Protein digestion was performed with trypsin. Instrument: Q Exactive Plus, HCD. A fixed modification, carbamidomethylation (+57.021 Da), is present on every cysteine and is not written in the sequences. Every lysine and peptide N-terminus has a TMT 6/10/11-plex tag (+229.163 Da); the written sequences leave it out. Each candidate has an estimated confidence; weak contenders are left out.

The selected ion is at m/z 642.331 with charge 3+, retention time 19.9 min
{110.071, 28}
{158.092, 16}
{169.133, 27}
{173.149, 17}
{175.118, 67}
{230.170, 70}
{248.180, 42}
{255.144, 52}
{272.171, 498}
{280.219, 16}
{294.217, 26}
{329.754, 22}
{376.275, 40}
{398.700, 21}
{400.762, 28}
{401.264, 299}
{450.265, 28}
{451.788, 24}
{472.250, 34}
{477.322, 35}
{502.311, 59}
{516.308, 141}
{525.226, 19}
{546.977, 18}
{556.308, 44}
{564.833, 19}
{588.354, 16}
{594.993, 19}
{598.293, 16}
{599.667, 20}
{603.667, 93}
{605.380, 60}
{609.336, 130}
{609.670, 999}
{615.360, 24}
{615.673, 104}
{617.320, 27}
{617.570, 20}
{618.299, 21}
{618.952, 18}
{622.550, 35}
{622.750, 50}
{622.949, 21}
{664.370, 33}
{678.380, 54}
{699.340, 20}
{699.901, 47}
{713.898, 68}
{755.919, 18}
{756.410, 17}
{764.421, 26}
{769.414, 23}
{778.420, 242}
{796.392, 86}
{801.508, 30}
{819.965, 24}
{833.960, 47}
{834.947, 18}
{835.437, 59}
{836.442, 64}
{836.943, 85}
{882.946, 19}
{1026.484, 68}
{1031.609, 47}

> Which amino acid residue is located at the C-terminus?
Arginine (R).

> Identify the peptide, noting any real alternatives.
KVDTEPTGS(ph)AEPR
P(correct): 0.95

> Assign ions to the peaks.
y1-NH3+ at 158.09 | y1+ at 175.12 | cleaved tag at 230.17 | y2-NH3+ at 255.14 | y2+ at 272.17 | b1++ at 294.22 | y8-H3PO4++ at 398.70 | b3++ at 401.26 | b4++ at 451.79 | y4+ at 472.25 | b5++ at 516.31 | b6++ at 564.83 | y6-H3PO4+ at 598.29 | prec-H3PO4+++ at 609.67 | b7++ at 615.36 | b9-H3PO4++ at 678.38 | y7-H3PO4+ at 699.34 | b10-H3PO4++ at 713.90 | b11-H3PO4++ at 778.42 | y8-H3PO4+ at 796.39 | y10-H3PO4+ at 1026.48 | b5+ at 1031.61

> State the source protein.
Insulin-like growth factor-binding protein 2-A (igfbp2a, Q9PTH3), residues 105 to 117.

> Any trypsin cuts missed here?
No cut occurred after K1, so the count is 1.

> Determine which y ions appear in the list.
y1, y2 and y4.

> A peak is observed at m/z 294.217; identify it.
The m/z 294.217 peak is b1++, meaning the first residue (K), charge 2+.